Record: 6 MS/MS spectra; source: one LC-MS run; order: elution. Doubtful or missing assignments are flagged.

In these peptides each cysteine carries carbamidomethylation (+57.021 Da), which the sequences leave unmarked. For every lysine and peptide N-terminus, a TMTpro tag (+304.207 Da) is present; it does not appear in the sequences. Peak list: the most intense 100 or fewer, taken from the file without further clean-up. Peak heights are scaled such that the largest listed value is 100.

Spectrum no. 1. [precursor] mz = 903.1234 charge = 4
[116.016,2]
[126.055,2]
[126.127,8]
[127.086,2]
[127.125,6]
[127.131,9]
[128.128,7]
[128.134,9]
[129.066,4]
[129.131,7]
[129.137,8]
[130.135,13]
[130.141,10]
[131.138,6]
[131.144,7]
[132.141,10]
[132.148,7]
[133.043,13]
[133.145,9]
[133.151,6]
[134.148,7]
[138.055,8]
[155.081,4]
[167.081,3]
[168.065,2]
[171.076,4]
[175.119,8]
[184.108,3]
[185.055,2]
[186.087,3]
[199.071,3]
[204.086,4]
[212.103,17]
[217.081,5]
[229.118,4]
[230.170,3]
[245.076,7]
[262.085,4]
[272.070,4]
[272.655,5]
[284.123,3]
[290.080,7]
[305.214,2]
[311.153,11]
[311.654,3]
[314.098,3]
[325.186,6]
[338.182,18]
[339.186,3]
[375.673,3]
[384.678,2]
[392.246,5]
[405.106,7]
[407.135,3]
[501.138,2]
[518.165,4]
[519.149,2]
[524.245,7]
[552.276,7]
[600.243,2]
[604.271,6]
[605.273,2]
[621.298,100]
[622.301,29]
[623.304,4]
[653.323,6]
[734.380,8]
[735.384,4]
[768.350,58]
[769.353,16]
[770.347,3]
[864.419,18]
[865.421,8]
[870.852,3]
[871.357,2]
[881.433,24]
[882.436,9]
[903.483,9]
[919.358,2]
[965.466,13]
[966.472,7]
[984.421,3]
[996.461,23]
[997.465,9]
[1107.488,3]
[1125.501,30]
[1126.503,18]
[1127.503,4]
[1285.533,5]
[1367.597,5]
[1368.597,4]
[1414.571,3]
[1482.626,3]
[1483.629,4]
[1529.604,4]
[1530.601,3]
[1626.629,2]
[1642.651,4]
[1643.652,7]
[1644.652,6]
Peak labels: -
Putative IDs: not identified

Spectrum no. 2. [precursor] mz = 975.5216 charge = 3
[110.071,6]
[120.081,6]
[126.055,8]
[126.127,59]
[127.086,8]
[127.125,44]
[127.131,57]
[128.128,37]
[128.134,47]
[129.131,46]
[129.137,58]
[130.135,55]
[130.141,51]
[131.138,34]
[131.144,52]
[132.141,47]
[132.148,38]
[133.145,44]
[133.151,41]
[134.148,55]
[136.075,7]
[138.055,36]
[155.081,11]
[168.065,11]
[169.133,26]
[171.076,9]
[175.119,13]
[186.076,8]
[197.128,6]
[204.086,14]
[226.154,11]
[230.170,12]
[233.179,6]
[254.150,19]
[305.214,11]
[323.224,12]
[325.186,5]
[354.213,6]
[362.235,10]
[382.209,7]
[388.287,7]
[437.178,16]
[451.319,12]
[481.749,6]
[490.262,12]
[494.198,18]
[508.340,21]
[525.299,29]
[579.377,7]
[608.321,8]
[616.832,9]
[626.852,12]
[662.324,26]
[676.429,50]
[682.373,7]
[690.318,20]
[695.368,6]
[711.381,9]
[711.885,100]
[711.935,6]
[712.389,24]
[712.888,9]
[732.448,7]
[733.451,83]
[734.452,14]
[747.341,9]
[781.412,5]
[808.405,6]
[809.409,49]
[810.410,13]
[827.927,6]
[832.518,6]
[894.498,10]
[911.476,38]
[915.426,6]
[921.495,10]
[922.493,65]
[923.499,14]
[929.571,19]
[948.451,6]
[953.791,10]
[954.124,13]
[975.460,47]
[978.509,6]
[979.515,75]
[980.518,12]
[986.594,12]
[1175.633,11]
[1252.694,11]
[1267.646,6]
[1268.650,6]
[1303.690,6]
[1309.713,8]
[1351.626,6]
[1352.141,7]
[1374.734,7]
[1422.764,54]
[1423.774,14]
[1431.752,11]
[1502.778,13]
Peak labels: -
Putative IDs: no confident match

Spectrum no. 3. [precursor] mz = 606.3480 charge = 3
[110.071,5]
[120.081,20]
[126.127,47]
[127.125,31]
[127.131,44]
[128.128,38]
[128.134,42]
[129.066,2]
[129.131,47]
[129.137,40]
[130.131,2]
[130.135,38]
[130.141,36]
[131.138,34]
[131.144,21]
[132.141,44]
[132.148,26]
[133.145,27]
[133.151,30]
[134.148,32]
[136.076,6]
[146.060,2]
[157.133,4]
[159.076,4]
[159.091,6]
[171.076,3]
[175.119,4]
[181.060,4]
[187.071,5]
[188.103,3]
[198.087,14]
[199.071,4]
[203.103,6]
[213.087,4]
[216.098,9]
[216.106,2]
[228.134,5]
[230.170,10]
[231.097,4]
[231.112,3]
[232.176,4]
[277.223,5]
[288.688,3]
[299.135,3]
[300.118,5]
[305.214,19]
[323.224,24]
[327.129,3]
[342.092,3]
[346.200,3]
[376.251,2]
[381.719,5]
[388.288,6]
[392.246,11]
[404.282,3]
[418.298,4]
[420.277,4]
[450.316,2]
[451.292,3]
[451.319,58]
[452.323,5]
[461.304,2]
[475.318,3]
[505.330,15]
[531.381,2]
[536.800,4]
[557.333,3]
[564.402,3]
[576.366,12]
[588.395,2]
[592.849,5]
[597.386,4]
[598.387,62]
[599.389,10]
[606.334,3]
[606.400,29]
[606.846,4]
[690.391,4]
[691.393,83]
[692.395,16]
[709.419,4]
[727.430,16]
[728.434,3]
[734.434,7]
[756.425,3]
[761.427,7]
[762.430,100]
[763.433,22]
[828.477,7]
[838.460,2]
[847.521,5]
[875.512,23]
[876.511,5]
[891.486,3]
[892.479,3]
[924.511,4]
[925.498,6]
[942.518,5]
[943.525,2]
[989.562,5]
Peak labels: y1 +K (451.319), y2 +F (598.387), y3 +E (727.430), y4 +T (828.477), y5 +N (942.518), b1 +S (392.246), b2 +L (505.330), b3 +A (576.366), b4 +D (691.393), b5 +A (762.430), b6 +I (875.512), b7 +N (989.562), y3-H2O (709.419), y5-H2O (924.511), y5-NH3 (925.498), a5 (734.434), a6 (847.521), int. AD-CO (159.076), int. AD (187.071), int. NT-CO (188.103), int. NT-H2O (198.087), int. TE-CO (203.103), int. TE-H2O (213.087), int. NT (216.098), int. IN (228.134), int. TE (231.097), immonium F (120.081), cleaved tag (305.214), tag reporter (126.127), tag reporter (127.125), tag reporter (127.131), tag reporter (128.128), tag reporter (128.134), tag reporter (129.131), tag reporter (129.137), tag reporter (130.131), tag reporter (130.135), tag reporter (130.141), tag reporter (131.138), tag reporter (131.144), tag reporter (132.141), tag reporter (132.148), tag reporter (133.145), tag reporter (133.151), tag reporter (134.148), y1 iso1 (452.323), y2 iso1 (599.389), b4 iso1 (692.395), y3 iso1 (728.434), b5 iso1 (763.433), b6 iso1 (876.511), y5 iso1 (943.525)
Putative IDs: {"SLADAINTEFK": 0.99}
Matched intensity: 84% | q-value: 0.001 | Species: Homo sapiens

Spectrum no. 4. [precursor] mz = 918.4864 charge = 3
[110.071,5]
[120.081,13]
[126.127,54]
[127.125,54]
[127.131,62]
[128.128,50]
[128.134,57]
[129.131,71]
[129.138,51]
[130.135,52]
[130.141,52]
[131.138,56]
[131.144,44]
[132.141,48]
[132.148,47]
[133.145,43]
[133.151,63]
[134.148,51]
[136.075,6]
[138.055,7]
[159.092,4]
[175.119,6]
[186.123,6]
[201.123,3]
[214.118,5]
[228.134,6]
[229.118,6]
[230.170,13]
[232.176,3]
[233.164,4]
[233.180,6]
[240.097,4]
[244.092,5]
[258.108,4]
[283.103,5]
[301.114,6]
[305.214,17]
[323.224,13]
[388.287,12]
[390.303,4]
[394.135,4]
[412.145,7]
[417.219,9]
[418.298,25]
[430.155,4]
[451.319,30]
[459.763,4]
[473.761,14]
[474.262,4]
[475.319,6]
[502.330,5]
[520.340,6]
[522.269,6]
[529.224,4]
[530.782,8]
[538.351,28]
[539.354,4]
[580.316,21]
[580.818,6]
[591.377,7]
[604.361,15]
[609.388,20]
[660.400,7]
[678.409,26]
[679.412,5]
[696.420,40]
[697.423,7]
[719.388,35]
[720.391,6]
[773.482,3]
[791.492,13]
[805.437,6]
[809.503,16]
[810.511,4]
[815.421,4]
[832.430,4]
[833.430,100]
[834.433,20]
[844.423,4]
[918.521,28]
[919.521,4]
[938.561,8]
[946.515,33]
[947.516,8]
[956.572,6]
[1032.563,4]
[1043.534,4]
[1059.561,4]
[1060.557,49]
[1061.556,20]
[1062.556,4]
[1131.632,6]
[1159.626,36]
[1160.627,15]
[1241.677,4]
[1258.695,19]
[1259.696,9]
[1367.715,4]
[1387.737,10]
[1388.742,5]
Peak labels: -
Putative IDs: unassigned

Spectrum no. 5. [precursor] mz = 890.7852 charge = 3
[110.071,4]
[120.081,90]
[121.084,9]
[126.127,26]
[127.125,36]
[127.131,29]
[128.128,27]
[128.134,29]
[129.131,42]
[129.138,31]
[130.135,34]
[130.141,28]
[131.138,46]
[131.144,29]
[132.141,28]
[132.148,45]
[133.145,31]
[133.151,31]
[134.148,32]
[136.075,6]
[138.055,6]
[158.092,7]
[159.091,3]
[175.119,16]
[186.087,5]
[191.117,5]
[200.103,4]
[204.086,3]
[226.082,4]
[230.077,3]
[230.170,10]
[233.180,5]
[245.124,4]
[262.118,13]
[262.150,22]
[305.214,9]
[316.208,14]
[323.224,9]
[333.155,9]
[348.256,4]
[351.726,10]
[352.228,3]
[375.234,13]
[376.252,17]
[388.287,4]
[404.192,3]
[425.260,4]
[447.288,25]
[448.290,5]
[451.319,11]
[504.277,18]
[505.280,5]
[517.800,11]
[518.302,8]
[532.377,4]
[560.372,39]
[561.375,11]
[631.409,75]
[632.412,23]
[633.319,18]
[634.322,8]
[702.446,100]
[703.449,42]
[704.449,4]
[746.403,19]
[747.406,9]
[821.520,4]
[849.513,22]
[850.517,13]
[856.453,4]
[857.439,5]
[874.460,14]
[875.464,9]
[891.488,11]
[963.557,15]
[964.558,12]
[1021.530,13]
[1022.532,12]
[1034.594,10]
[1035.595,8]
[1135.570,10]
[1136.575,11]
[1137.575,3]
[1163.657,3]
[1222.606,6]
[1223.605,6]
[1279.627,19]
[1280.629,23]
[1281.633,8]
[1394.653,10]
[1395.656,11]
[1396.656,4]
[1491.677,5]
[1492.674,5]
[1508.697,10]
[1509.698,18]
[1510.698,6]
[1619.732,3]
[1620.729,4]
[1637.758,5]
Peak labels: y1 +R (175.119), y2 +S (262.150), y3 +I (375.234), y4 +E (504.277), y5 +E (633.319), y6 +L (746.403), y7 +Q (874.460), y8 +F (1021.530), y9 +N (1135.570), y10 +S (1222.606), y11 +G (1279.627), y12 +N[+0.9840] (1394.653), y13 +N (1508.697), b1 +A (376.252), b2 +A (447.288), b3 +L (560.372), b4 +A (631.409), b5 +A (702.446), b6 +F (849.513), b7 +N (963.557), b8 +A (1034.594), y1-NH3 (158.092), y2-NH3 (245.124), y7-H2O (856.453), y7-NH3 (857.439), y13-NH3 (1491.677), y14-NH3 (1619.732), a1 (348.256), a3 (532.377), a6 (821.520), int. NA (186.087), int. AQ (200.103), int. NN[+0.9840] (230.077), int. FN (262.118), int. AFN (333.155), int. AAFN (404.192), immonium F (120.081), cleaved tag (305.214), tag reporter (126.127), tag reporter (127.125), tag reporter (127.131), tag reporter (128.128), tag reporter (128.134), tag reporter (129.131), tag reporter (129.138), tag reporter (130.135), tag reporter (130.141), tag reporter (131.138), tag reporter (131.144), tag reporter (132.141), tag reporter (132.148), tag reporter (133.145), tag reporter (133.151), tag reporter (134.148), immonium F iso1 (121.084), b2 iso1 (448.290), y4 iso1 (505.280), b3 iso1 (561.375), b4 iso1 (632.412), y5 iso1 (634.322), b5 iso1 (703.449), b5 iso2 (704.449), y6 iso1 (747.406), b6 iso1 (850.517), y7 iso1 (875.464), b7 iso1 (964.558), y8 iso1 (1022.532), b8 iso1 (1035.595), y9 iso1 (1136.575), y9 iso2 (1137.575), y10 iso1 (1223.605), y11 iso1 (1280.629), y11 iso2 (1281.633), y12 iso1 (1395.656), y12 iso2 (1396.656), y13-NH3 iso1 (1492.674), y14-NH3 iso1 (1620.729)
Putative IDs: {"AALAAFNAQNN[+0.9840]GSNFQLEEISR": 0.99}
Matched intensity: 90% | Species: Homo sapiens

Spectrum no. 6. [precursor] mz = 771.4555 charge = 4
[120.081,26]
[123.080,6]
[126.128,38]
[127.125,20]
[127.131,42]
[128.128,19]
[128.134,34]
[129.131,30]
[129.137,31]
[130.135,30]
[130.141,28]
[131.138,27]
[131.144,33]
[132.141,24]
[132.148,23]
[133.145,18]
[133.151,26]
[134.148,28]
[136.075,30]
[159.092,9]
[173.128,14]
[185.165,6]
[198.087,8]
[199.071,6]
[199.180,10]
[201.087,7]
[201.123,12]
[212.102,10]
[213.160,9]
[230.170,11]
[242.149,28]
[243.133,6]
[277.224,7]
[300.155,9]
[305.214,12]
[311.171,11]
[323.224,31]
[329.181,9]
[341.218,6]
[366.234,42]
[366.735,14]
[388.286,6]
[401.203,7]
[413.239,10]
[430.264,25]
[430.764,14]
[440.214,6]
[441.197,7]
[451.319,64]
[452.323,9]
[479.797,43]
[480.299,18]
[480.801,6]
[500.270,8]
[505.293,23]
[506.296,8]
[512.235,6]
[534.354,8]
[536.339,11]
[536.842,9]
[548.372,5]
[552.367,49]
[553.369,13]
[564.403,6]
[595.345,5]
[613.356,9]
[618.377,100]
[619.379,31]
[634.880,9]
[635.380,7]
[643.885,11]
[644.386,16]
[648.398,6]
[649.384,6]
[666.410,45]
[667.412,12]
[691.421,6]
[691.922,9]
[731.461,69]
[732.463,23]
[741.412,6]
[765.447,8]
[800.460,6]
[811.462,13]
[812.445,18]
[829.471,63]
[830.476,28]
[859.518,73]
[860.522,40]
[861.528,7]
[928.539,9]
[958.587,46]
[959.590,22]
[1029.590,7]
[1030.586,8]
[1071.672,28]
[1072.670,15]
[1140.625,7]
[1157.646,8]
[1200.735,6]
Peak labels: y1 +K (451.319), y2 +T (552.367), y3 +N (666.410), y4 +Y (829.471), y5 +V (928.539), y6 +T (1029.590), y7 +Q (1157.646), b2 +AE (505.293), b3 +L (618.377), b4 +L (731.461), b5 +Q (859.518), b6 +V (958.587), b7 +L (1071.672), y2-H2O (534.354), y3-H2O (648.398), y3-NH3 (649.384), y4-H2O (811.462), y4-NH3 (812.445), y7-NH3 (1140.625), int. SL-CO (173.128), int. VL-CO (185.165), int. EA (201.087), int. SL (201.123), int. VL (213.160), int. LQ (242.149), int. EL (243.133), int. EAV (300.155), int. LQS-H2O (311.171), int. LQS (329.181), int. LQV (341.218), int. SLEA (401.203), int. LEAV (413.239), immonium Y (136.075), cleaved tag (305.214), tag reporter (126.128), tag reporter (127.125), tag reporter (127.131), tag reporter (128.128), tag reporter (128.134), tag reporter (129.131), tag reporter (129.137), tag reporter (130.135), tag reporter (130.141), tag reporter (131.138), tag reporter (131.144), tag reporter (132.141), tag reporter (132.148), tag reporter (133.145), tag reporter (133.151), tag reporter (134.148), y1 iso1 (452.323), b2 iso1 (506.296), y2 iso1 (553.369), b3 iso1 (619.379), y3 iso1 (667.412), b4 iso1 (732.463), y4 iso1 (830.476), b5 iso1 (860.522), b5 iso2 (861.528), b6 iso1 (959.590), y6 iso1 (1030.586), b7 iso1 (1072.670)
Putative IDs: {"AELLQVLQSLEAVLIQTVYNTK via the M+1 peak": 0.99}
Matched intensity: 77% | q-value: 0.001 | Species: Homo sapiens

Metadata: The sample analysed here came from Homo sapiens. Proteolysis was carried out with trypsin. Instrument = Orbitrap Exploris 480; fragmentation = HCD.